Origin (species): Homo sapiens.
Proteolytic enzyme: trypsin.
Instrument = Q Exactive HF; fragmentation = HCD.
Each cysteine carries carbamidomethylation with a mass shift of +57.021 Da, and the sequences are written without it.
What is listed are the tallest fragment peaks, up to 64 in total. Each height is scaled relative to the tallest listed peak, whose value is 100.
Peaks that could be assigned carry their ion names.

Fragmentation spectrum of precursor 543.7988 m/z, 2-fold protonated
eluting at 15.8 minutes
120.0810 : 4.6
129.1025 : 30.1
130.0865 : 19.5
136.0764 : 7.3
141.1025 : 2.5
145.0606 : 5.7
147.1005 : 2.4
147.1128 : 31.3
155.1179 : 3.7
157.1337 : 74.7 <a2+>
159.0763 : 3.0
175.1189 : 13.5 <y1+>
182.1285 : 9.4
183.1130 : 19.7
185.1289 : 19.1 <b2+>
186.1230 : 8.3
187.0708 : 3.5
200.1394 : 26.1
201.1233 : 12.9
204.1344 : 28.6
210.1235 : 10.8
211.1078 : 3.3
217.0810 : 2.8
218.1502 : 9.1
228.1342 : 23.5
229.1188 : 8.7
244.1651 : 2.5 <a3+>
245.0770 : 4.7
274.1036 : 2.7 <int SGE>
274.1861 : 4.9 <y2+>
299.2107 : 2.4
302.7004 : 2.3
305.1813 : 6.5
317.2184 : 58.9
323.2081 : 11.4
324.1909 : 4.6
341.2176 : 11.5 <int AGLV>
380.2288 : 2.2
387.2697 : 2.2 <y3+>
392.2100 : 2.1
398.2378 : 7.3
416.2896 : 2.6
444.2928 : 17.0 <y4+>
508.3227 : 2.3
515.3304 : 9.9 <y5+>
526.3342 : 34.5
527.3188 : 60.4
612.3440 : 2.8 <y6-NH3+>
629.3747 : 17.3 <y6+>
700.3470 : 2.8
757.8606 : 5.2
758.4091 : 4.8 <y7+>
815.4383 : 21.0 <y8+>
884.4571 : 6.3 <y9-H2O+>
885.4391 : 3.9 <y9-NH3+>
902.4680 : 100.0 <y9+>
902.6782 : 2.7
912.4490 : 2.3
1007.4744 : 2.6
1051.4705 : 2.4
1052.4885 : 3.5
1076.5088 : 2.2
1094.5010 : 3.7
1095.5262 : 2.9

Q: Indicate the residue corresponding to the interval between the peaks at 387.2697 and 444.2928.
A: That is a gap of 57.0231, so it matches glycine (G) (residue mass 57.0215).

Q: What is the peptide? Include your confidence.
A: AISGENAGLVR (high)

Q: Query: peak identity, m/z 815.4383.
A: The peak at m/z 815.4383 is the ion y8+, which here means the last 8 residues (GENAGLVR), charge 1+.

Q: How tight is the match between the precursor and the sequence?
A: The calculated m/z comes out at 543.7987, for an error of +0.1 ppm.

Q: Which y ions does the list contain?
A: y1, y2, y3, y4, y5, y6, y7, y8 and y9.